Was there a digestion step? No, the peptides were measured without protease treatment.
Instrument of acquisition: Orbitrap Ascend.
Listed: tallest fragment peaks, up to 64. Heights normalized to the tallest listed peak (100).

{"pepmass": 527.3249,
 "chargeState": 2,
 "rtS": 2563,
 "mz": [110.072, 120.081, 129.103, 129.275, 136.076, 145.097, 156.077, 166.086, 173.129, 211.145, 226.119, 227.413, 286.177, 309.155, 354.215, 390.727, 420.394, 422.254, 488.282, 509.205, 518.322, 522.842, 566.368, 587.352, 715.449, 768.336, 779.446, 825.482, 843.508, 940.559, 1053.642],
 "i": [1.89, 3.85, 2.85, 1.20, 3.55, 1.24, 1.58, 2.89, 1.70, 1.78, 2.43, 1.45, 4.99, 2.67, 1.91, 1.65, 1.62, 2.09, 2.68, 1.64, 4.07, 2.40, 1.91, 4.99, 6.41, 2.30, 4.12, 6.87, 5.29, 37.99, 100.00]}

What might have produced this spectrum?
- LPQKVAERL [near certain]

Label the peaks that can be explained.
y4 (488.282), y5 +V (587.352), y6 +K (715.449), y7 +Q (843.508), y7++ (422.254), y8 +P (940.559), b2 +LP (211.145), b5 +QKV (566.368), parent-H2O++ (518.322), parent (1053.642), int. PQK (354.215)